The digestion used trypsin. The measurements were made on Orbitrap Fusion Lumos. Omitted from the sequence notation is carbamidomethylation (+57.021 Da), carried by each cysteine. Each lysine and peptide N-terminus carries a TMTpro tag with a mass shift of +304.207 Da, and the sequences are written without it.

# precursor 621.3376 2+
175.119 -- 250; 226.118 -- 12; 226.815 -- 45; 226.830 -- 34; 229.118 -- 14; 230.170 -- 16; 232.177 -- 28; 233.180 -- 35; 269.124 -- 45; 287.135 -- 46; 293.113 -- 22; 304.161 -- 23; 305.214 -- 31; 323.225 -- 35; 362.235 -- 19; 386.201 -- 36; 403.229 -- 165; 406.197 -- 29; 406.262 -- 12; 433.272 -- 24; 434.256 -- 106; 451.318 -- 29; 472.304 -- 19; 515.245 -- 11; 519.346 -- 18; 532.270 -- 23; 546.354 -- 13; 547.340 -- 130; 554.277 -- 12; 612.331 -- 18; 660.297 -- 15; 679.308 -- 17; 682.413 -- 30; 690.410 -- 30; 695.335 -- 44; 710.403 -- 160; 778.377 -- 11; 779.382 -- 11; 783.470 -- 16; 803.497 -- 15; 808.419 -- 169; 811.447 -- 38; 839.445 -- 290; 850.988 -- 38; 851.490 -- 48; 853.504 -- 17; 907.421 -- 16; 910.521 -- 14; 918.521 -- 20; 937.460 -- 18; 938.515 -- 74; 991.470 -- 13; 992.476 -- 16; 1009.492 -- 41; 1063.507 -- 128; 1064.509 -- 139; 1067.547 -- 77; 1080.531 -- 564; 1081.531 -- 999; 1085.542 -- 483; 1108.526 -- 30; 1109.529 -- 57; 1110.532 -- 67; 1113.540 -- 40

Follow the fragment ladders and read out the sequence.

A precursor at m/z 621.3376 with charge 2+ means a neutral mass of 1240.661 Da.

With water plus a proton (19.018) as the starting point, the y ladder from the C-terminus reads:
y1 175.119: +156.101 = R
y2 304.161: +129.042 = E
y3 403.229: +99.068 = V
y4 532.270: +129.041 = E
y5 695.335: +163.065 = Y
y6 808.419: +113.084 = L/I
Delta mass, final y ion to intact peptide (MH+): 433.25 = E with the terminal +304.21

b ladder from the N-terminus, baseline proton = 1.007:
b1 434.256: +433.249 = E with the terminal +304.21
b2 547.340: +113.084 = L/I
b3 710.403: +163.063 = Y
b4 839.445: +129.042 = E
b5 938.515: +99.070 = V
b6 1067.547: +129.032 = E
Final b -> MH+ less water: 156.11 = R

The matched sequence, ELYEVER, has a theoretical mass of 1240.662 Da. These steps cannot tell L from I.

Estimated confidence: almost certain
Fragment assignments:
b4 839.445
y1 175.119
y6 808.419
y3 403.229
b3 710.403
b2 547.340
b1 434.256
b6 1067.547
b5 938.515
y2-NH3 287.135
y5 695.335
a4 811.447
y3-NH3 386.201
whole tag 305.214
a3 682.413
int. LYE 406.197
y4 532.270
y2 304.161
a2 519.346
precursor-H2O²⁺ 612.331
a5 910.521
a1 406.262
y4-NH3 515.245